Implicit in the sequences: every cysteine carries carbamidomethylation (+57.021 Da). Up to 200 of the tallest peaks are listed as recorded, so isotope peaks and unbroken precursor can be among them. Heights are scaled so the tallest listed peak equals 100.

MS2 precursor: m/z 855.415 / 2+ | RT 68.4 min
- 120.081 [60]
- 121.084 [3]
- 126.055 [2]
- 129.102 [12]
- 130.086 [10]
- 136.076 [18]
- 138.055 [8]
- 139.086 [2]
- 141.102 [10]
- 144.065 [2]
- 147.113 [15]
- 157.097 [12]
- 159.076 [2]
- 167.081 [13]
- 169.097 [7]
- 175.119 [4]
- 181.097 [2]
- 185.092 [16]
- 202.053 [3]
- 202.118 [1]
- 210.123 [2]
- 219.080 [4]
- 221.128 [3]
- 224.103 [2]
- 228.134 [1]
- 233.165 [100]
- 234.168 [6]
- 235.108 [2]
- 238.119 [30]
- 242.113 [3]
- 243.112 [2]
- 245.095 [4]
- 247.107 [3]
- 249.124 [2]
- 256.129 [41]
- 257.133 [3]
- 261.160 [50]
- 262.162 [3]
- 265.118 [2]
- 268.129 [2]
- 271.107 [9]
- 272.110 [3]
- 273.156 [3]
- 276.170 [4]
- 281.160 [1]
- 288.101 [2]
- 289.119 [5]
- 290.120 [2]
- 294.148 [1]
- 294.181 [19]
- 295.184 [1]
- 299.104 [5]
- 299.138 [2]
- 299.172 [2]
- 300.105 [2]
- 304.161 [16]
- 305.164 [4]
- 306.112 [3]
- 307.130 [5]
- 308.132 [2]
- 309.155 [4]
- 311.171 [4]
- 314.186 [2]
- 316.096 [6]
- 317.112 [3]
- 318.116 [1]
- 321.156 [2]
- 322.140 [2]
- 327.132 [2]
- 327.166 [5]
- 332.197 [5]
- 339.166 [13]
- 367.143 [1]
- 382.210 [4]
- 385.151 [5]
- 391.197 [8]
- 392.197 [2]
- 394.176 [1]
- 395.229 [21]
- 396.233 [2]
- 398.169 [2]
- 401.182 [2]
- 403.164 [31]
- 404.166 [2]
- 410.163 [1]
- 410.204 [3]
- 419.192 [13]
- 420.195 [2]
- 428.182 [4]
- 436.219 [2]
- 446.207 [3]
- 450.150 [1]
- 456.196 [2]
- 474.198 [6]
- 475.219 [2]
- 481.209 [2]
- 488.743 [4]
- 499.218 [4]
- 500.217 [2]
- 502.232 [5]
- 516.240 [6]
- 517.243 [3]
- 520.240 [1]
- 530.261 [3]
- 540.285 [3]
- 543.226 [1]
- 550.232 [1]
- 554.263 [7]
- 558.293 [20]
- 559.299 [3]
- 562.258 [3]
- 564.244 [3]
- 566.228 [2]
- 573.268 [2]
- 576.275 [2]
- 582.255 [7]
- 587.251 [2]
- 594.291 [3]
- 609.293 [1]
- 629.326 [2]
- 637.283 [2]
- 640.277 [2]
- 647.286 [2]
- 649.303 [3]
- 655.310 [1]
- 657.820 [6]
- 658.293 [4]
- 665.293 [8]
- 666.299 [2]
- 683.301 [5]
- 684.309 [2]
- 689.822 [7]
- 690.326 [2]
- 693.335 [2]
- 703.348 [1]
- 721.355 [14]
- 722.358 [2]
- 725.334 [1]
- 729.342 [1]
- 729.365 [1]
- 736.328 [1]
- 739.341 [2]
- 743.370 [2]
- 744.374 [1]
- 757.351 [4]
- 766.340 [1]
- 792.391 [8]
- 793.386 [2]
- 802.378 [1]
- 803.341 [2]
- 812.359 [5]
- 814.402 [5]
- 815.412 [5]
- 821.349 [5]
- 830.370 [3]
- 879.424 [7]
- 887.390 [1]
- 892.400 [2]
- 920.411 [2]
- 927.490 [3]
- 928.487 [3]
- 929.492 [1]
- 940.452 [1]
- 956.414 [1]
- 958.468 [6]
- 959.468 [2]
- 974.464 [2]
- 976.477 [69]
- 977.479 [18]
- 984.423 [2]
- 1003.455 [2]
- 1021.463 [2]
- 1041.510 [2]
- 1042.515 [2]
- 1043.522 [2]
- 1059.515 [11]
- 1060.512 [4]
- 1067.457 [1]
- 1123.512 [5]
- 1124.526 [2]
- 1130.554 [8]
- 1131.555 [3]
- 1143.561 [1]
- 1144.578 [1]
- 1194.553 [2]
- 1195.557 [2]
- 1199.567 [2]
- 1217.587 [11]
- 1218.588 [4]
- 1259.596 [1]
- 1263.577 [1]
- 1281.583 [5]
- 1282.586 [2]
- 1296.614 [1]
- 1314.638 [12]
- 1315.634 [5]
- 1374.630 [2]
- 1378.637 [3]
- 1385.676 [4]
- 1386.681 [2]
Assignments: y(1) 147.113, y(2) 294.181, y(3) 395.229, y(4) 558.293, y(5) 721.355, y(6) 792.391, y(7) 879.424, y(8) 976.477, y(8)++ 488.743, y(9) 1123.512, y(9)++ 562.258, y(10) 1194.553, y(11) 1281.583, y(12) 1378.637, y(12)++ 689.822, y(13)++ 725.334, b(2) 261.160, b(3) 332.197, y(1)-H2O 129.102, y(1)-NH3 130.086, y(2)-H2O 276.170, y(4)-H2O 540.285, y(5)-H2O 703.348, y(8)-H2O 958.468, y(9)-CH4SO 1059.515, y(9)-CH4SO++ 530.261, y(10)-CH4SO 1130.554, y(11)-CH4SO 1217.587, y(11)-H2O 1263.577, y(12)-CH4SO 1314.638, y(12)-CH4SO++ 657.820, y(13)-CH4SO 1385.676, b(3)-H2O 314.186, a(2) 233.165, int AP-CO 141.102, int PS-CO 157.097, int SA 159.076, int PS-H2O 167.081, int AP 169.097, int PS 185.092, int AM(+15.99) 219.080, int TF-CO 221.128, int AY 235.108, int APS-H2O 238.119, int M(+15.99)P 245.095, int YT-H2O 247.107, int TF 249.124, int APS 256.129, int YT 265.118, int SAM(+15.99)-H2O 288.101, int YY-CO 299.138, int SAM(+15.99) 306.112, int SAY 322.140, int YY 327.132, int APSA 327.166, int AYY 398.169, int PSAM(+15.99) 403.164, int PSAY 419.192, int YYT 428.182, int AYYT 499.218, int PSAM(+15.99)P 500.217, int PSAYY 582.255, int PSAM(+15.99)PS 587.251, int PSAYYT 683.301, Imm-F 120.081, Imm-Y 136.076, Imm-F M+1 121.084, a(2) M+1 234.168, int APS M+1 257.133, b(2) M+1 262.162, y(2) M+1 295.184, y(3) M+1 396.233, int PSAM(+15.99) M+1 404.166, int PSAY M+1 420.195, y(4) M+1 559.299, int PSAYYT M+1 684.309, y(12)++ M+1 690.326, y(5) M+1 722.358, y(8)-H2O M+1 959.468, y(8) M+1 977.479, y(9)-CH4SO M+1 1060.512, y(9) M+1 1124.526, y(10)-CH4SO M+1 1131.555, y(10) M+1 1195.557, y(11)-CH4SO M+1 1218.588, y(11) M+1 1282.586, y(12)-CH4SO M+1 1315.634, y(13)-CH4SO M+1 1386.681
Plausible peptides:
  FIAPSAM(+15.99)PSAYYTFK - 99%
Mods: oxidation on M7
Molecular formula: C82H116N16O22S
Explained intensity: 72%
Bonds covered: 13 of 14
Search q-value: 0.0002
Source protein: aminomethyltransferase (gcvT, Q73M82)
Residues: 157-171
Taxon: Treponema denticola
Measured neutral mass: 1708.815 Da

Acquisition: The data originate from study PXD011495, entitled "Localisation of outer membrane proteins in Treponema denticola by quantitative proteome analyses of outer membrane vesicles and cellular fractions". Taxonomy: Treponema denticola ATCC 35405. Sample conditions: strain: ATCC 35405. The peptides come from proteins digested with trypsin. MS/MS acquired on Q Exactive.